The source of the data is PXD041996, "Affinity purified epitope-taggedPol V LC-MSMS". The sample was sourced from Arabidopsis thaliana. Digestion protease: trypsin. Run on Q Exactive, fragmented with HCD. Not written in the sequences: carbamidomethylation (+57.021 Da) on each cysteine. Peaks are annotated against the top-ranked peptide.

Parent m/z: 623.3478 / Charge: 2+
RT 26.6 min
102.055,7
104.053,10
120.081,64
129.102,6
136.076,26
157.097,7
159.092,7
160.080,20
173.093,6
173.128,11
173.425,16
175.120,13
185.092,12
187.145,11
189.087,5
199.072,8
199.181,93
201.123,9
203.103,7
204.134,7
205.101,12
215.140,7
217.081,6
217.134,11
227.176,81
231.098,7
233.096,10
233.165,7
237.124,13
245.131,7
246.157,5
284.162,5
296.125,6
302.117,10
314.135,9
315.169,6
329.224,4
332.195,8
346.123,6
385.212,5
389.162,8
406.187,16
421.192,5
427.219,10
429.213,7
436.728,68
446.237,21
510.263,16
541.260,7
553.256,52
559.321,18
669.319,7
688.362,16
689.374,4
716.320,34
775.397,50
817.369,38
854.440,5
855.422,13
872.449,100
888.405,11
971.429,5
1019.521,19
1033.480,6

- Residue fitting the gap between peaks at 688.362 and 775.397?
  The peaks are 87.035 apart, matching serine (S) with residue mass 87.032.

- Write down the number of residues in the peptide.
  11 amino acid residues.

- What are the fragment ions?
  [(204.134, "y2 +GK"), (332.195, "y3 +Q"), (446.237, "y4 +N"), (559.321, "y5 +L"), (688.362, "y6 +E"), (775.397, "y7 +S"), (872.449, "y8 +P"), (436.728, "y8 2+"), (1019.521, "y9 +F"), (510.263, "y9 2+"), (227.176, "b2 +LL"), (129.102, "y1-H2O"), (315.169, "y3-NH3"), (429.213, "y4-NH3"), (854.440, "y8-H2O"), (855.422, "y8-NH3"), (199.181, "a2"), (157.097, "PS-CO internal"), (185.092, "PS internal"), (189.087, "SE-CO internal"), (199.072, "SE-H2O internal"), (217.081, "SE internal"), (217.134, "FP-CO internal"), (245.131, "FP internal"), (296.125, "PSE-H2O internal"), (314.135, "PSE internal"), (427.219, "PSEL internal"), (541.260, "PSELN internal"), (669.319, "PSELNQ internal"), (102.055, "imm(E)"), (120.081, "imm(F)")]

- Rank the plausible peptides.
  1. LLFPSELNQGK	almost certain

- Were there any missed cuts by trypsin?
  None present.

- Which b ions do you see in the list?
  b2.